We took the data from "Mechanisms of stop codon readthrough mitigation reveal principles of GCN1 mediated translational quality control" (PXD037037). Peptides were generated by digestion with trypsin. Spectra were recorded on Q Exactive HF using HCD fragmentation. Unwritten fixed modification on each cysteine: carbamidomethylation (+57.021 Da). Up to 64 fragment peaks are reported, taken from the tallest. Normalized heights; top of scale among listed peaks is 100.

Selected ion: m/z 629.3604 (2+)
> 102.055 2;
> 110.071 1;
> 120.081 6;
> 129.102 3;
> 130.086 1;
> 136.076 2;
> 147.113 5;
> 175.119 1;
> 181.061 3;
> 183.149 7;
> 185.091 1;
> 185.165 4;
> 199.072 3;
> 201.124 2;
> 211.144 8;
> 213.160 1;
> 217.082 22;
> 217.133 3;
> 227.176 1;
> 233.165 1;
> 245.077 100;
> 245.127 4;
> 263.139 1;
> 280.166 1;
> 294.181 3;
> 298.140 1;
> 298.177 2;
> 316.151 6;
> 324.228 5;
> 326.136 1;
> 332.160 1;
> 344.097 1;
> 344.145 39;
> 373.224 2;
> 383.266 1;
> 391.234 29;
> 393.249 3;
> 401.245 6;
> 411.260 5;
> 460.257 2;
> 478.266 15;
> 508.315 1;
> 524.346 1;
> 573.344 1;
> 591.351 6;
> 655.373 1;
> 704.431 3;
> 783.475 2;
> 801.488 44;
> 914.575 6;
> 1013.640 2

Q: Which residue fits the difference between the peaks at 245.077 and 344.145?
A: It works out to 99.068, which fits valine (V) (residue mass 99.068).

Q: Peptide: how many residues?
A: The peptide has 11 residues.

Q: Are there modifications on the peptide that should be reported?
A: No modifications to list.

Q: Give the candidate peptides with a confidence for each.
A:
1) DEVIPLLSPFK - 99%

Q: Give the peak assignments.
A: 147.11 -> y1+, 294.18 -> y2+, 391.23 -> y3+, 478.27 -> y4+, 591.35 -> y5+, 704.43 -> y6+, 801.49 -> y7+, 401.25 -> y7++, 914.58 -> y8+, 1013.64 -> y9+, 245.08 -> b2+, 344.15 -> b3+, 129.10 -> y1-H2O+, 130.09 -> y1-NH3+, 373.22 -> y3-H2O+, 460.26 -> y4-H2O+, 573.34 -> y5-H2O+, 783.48 -> y7-H2O+, 326.14 -> b3-H2O+, 217.08 -> a2+, 316.15 -> a3+, 183.15 -> internal-IP-CO, 185.09 -> internal-SP, 185.17 -> internal-VI-CO, 201.12 -> internal-LS, 211.14 -> internal-IP, 213.16 -> internal-VI, 217.13 -> internal-PF-CO, 227.18 -> internal-LL, 245.13 -> internal-PF, 280.17 -> internal-LSP-H2O, 298.18 -> internal-LSP, 324.23 -> internal-IPL, 332.16 -> internal-SPF, 411.26 -> internal-PLLS, 508.32 -> internal-PLLSP, 102.06 -> imm(E), 120.08 -> imm(F)

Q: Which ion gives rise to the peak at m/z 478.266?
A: mz=478.266; ion=y4+; description=the last 4 residues (SPFK), charge 1+